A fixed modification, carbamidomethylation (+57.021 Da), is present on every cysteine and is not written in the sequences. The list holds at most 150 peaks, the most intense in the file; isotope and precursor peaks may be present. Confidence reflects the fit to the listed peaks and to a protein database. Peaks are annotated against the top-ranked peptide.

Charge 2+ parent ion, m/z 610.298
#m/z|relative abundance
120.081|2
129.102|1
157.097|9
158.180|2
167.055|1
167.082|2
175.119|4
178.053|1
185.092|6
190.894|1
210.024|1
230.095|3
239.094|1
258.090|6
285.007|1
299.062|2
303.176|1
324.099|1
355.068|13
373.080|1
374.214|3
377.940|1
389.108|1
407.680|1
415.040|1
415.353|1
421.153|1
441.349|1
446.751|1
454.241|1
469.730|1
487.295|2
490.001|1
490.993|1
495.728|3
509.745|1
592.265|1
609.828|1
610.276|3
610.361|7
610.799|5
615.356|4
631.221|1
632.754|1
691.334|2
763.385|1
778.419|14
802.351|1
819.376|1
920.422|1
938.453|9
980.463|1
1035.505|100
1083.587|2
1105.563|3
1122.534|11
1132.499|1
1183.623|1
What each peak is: 175.12: y1+ +R | 303.18: y2+ +Q | 374.21: y3+ +A | 487.30: y4+ +L | 615.36: y5+ +Q | 778.42: y6+ +Y | 938.45: y7+ +C | 469.73: y7++ | 1035.51: y8+ +P | 1122.53: y9+ +S | 185.09: b2+ +PS | 509.75: y8-NH3++ | 167.08: b2-H2O+ | 157.10: a2+ | 230.10: internal PC-CO | 258.09: internal PC | 324.10: internal CY | 421.15: internal PCY
Hits:
1. PSPCYQLAQR (0.99)
Formula: C52H82N16O16S
Calculated mass: 1218.5815 Da
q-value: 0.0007
Protein match: Large ribosomal subunit protein mL38 (MRPL38, Q96DV4)
Protein positions: 287-296

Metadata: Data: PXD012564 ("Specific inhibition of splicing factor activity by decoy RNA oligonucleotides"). The sample is from Homo sapiens. Sample conditions: strain: HEK293; material: nuclear extract; extract: biotinylated RNA oligonucleotide pull-down. Enzyme: trypsin. Instrument for these spectra: Q Exactive. Peaks come from MaxQuant's processed lists, in which most multiply charged fragments are given as 1+.